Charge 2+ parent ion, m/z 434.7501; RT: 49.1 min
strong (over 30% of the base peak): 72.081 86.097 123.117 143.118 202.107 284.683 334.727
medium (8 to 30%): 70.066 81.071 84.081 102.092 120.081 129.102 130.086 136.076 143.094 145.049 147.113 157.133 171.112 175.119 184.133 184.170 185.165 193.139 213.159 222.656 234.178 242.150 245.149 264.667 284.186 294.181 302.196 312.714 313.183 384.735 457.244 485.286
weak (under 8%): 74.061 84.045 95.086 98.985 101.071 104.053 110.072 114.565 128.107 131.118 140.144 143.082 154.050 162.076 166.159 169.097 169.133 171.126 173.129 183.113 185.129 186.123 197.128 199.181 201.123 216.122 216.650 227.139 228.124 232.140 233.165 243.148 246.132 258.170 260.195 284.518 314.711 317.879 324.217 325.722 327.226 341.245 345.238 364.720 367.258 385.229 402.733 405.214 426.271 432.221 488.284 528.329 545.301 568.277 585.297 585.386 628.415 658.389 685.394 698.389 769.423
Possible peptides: {"VALQYFK": 0.99}
Modifications: none
Calculated mass: 867.4854 Da
Matched intensity: 30%
Backbone bonds with an ion: 6 of 6
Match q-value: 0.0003
Protein match: Beta-1,4 N-acetylgalactosaminyltransferase 2 (B4galnt2, Q09199)
Location: 497-503
Observed mass: 867.486 Da
Order not shown by the fragments: none
Ions assigned:
ion	m/z
imm. V	72.081
imm. Q-NH3	84.045
imm. K-NH3	84.081
imm. L/I	86.097
imm. Q	101.071
imm. F	120.081
y1-H2O	129.102
y1-NH3	130.086
imm. Y	136.076
a2	143.118
y1	147.113
b2	171.112
y2	294.181
internal-LQY	405.214
y3	457.244
y4-NH3	568.277
y4	585.297
y5	698.389
y6	769.423

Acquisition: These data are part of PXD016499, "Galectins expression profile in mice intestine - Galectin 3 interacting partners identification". Sample from Mus musculus. Sample details: strain: C57BL/6; material: jejunum enterocytes. The digest was prepared with trypsin. The peptide ions were fragmented by HCD.